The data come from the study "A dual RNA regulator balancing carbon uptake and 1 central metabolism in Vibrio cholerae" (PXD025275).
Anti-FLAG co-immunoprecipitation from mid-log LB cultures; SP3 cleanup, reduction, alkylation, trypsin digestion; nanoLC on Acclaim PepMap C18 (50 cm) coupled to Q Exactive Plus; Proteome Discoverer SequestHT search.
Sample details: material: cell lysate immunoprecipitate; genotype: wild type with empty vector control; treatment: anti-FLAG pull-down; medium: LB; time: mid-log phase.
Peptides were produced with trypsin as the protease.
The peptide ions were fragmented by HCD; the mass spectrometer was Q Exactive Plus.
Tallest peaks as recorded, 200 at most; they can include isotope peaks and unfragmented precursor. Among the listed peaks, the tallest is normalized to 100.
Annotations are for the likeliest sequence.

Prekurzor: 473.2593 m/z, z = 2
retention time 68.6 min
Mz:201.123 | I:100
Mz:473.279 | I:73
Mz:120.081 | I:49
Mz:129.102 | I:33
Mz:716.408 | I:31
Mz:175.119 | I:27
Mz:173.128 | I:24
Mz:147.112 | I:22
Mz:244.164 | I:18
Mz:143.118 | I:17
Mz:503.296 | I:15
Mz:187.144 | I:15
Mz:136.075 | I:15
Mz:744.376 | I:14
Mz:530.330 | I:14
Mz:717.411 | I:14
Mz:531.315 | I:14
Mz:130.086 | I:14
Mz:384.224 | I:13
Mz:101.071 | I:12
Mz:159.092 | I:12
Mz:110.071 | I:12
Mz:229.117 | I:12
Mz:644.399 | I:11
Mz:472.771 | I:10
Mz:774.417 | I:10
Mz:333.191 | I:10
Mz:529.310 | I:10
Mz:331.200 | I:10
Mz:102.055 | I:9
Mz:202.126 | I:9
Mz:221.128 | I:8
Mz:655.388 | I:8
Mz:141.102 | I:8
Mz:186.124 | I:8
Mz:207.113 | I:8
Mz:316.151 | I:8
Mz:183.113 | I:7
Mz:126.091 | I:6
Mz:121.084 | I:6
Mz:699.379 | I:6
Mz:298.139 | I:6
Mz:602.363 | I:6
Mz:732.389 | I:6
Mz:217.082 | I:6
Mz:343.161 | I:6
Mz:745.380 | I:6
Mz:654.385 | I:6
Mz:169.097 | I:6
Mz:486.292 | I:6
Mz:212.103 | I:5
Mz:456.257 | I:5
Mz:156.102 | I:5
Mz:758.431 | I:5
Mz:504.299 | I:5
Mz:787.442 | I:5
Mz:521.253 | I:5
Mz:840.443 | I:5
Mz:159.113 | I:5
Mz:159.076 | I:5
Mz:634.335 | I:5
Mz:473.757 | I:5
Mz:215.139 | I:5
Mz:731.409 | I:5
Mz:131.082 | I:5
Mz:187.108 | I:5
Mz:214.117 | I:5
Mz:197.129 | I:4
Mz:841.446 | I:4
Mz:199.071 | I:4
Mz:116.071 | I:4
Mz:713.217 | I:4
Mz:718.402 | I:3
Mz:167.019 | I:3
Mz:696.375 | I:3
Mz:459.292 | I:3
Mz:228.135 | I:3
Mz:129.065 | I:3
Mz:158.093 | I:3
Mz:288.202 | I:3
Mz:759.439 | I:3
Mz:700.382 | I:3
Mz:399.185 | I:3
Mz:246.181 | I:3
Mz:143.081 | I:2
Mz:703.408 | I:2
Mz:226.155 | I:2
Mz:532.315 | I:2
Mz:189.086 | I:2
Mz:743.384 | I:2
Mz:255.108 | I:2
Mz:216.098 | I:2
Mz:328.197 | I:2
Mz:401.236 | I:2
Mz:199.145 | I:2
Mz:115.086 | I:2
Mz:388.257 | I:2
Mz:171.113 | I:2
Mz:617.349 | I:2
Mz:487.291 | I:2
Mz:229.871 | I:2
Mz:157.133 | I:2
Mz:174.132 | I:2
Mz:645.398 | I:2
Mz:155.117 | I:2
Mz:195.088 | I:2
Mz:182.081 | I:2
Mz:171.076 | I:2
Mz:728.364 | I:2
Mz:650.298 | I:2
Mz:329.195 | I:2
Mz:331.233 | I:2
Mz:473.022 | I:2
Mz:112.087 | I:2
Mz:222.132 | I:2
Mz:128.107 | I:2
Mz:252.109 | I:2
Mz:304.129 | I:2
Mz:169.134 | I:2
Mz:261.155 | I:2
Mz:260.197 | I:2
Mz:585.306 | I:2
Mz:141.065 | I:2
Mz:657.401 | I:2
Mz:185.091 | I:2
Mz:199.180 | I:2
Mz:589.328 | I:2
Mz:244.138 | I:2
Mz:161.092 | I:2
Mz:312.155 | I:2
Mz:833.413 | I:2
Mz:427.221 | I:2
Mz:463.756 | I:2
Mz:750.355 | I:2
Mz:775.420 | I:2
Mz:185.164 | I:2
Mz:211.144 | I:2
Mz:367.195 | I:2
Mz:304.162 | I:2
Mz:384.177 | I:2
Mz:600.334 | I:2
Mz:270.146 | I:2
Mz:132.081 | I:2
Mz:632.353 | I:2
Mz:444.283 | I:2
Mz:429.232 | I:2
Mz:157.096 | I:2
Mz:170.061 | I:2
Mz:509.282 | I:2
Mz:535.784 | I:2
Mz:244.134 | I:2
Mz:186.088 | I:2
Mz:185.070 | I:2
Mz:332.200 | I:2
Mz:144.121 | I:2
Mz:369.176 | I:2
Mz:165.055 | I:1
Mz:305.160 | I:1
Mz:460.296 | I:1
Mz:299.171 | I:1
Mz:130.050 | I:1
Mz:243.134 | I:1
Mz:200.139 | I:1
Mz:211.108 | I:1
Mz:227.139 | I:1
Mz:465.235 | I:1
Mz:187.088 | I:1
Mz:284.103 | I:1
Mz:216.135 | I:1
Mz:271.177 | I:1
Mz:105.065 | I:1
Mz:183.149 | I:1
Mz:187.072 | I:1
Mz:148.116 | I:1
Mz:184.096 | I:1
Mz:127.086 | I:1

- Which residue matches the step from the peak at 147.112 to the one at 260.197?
  The spacing comes out at 113.085. That corresponds to leucine or isoleucine (L/I), residue mass 113.084.

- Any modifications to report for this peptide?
  Nope.

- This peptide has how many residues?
  10 residues in total.

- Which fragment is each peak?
  - y1 +K, 147.112
- y2 +L, 260.197
- y3 +A, 331.233
- y4 +G, 388.257
- y5 +A, 459.292
- y6 +A, 530.330
- y7 +W, 716.408
- y8 +A, 787.442
- b2 +AS, 159.076
- y1-H2O, 129.102
- y1-NH3, 130.086
- y7-NH3, 699.379
- y9-NH3^2+, 429.232
- b2-H2O, 141.065
- b3-H2O, 212.103
- a2, 131.082
- imm. W, 159.092
- y1 isotope, 148.116
- y5 isotope, 460.296
- y7-NH3 isotope, 700.382
- y7 isotope, 717.411

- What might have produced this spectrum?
  ASAWAAGALK (near certain)

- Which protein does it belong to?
  MarR family transcriptional regulator (VC_1272, Q9KSI4), residues 109 to 118.